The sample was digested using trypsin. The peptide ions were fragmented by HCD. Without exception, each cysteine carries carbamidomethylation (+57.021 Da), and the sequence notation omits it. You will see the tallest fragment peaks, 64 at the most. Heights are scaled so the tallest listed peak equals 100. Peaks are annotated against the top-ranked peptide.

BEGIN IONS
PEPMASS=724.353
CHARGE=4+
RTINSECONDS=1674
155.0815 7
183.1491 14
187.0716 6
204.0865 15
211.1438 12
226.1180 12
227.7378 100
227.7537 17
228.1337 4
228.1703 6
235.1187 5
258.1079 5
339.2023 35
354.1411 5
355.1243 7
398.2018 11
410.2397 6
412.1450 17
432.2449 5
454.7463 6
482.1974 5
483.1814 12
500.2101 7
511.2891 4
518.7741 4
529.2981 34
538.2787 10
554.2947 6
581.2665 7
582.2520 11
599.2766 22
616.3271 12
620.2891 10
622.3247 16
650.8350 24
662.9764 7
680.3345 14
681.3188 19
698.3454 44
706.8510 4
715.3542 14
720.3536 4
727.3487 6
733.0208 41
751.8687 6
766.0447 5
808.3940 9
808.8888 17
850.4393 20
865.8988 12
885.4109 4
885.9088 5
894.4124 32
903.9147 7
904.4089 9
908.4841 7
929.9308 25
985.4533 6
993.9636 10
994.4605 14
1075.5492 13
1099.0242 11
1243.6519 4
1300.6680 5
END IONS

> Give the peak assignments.
y4 (432.2449), y5 +P (529.2981), y6 +S (616.3271), y8 +PH (850.4393), y10 +PQ (1075.5492), y10++ (538.2787), y12 +PA (1243.6519), y12++ (622.3247), y13 +G (1300.6680), y13++ (650.8350), y14++ +E (715.3542), y16++ +GE (808.3940), y17++ +D (865.8988), y18++ +G (894.4124), y19++ +A (929.9308), y19+++ (620.2891), y20++ +Q (993.9636), y20+++ (662.9764), y22++ +PL (1099.0242), y22+++ (733.0208), y23+++ +V (766.0447), b2 +QE (258.1079), b5 +NGA (500.2101), b6 +V (599.2766), b7 +V (698.3454), b9 +PL (908.4841), y5-H2O (511.2891), y18-H2O++ (885.4109), y20-NH3++ (985.4533), b3-H2O (354.1411), b3-NH3 (355.1243), b4-NH3 (412.1450), b5-H2O (482.1974), b5-NH3 (483.1814), b6-H2O (581.2665), b6-NH3 (582.2520), b7-H2O (680.3345), b7-NH3 (681.3188), int. GP (155.0815), int. PL-CO (183.1491), int. GE (187.0716), int. PL (211.1438), int. PQ (226.1180), int. GAV (228.1337), int. PH (235.1187), int. PLQ (339.2023), int. PLQA (410.2397), y18-H2O++ 13C (885.9088), y20++ 13C (994.4605)

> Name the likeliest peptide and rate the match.
QENGAVVPLQAGDGEEGPAPQPHSPPSTK
Match confidence: very strong, 99%
Other candidates: none in contention

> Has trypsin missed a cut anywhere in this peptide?
Missed cleavages: none.

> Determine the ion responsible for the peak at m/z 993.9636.
m/z 993.9636 is assigned as y20++, that is, the last 20 residues (QAGDGEEGPAPQPHSPPSTK), charge 2+.